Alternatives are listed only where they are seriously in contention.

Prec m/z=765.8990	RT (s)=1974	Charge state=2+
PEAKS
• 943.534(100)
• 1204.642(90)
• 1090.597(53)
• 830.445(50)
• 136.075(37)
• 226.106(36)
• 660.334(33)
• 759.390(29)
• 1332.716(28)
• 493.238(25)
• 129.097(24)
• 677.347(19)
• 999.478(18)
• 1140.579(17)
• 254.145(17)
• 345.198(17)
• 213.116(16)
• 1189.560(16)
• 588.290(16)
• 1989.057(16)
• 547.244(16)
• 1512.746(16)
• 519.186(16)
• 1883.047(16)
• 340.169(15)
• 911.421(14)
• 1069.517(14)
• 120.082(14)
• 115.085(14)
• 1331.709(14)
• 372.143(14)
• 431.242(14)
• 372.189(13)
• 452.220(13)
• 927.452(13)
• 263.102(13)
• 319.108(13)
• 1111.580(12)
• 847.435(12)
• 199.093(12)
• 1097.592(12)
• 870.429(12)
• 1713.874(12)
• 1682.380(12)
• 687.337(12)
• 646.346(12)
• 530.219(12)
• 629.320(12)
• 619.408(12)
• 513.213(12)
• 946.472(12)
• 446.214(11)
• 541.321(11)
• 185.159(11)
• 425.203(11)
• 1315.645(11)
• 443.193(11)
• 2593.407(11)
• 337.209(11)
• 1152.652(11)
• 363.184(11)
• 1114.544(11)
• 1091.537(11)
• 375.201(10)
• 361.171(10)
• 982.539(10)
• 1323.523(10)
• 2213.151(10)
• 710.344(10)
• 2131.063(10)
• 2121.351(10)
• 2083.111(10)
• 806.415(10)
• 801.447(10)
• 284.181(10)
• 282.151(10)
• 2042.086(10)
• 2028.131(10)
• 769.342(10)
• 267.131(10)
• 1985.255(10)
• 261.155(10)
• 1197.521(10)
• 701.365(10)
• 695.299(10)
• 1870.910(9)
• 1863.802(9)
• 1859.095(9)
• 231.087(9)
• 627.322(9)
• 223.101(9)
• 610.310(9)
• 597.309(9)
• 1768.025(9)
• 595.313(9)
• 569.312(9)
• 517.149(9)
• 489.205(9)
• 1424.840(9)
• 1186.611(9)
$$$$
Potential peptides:
1. TPQNFLAVLRGDAE 99%
Formula: C67H107N19O22; Calculated monoisotopic mass: 1529.7838 Da; Mass error: -0.2 ppm; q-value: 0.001; Protein match: Legumain (LGMN, Q99538); Position in protein: 109-122; Protein's organism: Homo sapiens
Labelled peaks:
| m/z | ion |
|---|---|
| 943.534 | y9 |
| 1204.642 | y11 |
| 1090.597 | y10 |
| 830.445 | y8 |
| 660.334 | y6 |
| 759.390 | y7 |
| 1332.716 | y12 |
| 588.290 | b5 |
| 547.244 | y5 |
| 340.169 | int PQN |
| 120.082 | immonium F |
| 530.219 | y5-NH3 |
| 1315.645 | y12-NH3 |
| 375.201 | int NFL |
| 701.365 | b6 |
| 1186.611 | y11-H2O |

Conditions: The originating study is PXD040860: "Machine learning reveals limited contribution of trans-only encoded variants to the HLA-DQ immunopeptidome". Species of origin: Homo sapiens. Sample details: run type: fraction series; strain: IHW09013; material: HLA-homozygous B lymphoblastoid cells; medium: RPMI with 15% fetal bovine serum and sodium pyruvate; extract: HLA-DQ-bound peptides (SPVL3 antibody affinity eluate); fraction: RP-HPLC fraction 26. These are peptides measured without any protease digest. The data come from TripleTOF 5600.